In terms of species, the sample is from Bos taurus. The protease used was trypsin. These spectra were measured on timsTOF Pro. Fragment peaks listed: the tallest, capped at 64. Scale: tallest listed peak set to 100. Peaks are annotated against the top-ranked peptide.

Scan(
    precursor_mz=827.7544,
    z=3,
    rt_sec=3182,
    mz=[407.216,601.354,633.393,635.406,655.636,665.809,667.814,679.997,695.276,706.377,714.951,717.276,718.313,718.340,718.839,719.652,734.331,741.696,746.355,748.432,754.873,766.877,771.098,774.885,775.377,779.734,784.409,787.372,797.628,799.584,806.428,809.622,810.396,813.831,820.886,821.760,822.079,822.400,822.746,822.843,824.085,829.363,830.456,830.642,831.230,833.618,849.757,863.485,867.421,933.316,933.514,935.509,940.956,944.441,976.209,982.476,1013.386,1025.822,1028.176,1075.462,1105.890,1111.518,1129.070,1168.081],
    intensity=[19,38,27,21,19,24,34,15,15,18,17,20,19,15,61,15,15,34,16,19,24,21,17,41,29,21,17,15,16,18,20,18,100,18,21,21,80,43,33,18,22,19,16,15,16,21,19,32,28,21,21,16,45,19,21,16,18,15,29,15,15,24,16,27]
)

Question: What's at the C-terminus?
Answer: Lysine (K)

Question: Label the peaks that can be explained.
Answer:
m/z 810.396: b14^2
m/z 822.079: parent-NH3^3
m/z 940.956: y16^2
m/z 774.885: b13^2
m/z 601.354: b5
m/z 667.814: b11^2
m/z 867.421: b15^2
m/z 633.393: y5
m/z 1168.081: b20^2
m/z 1111.518: b19^2
m/z 821.760: parent-H2O^3
m/z 933.514: y8
m/z 806.428: parent-CH4SO^3
m/z 748.432: y6
m/z 407.216: b7^2
m/z 718.340: b12^2

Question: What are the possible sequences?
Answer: RPIPHPDYNDETLANDIM[+15.9949]LLK
Confidence in the match: confident

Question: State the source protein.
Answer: Duodenase-1 (BDMD1, P80219), residues 92 to 112 (not unique: other genes encoding it, 3).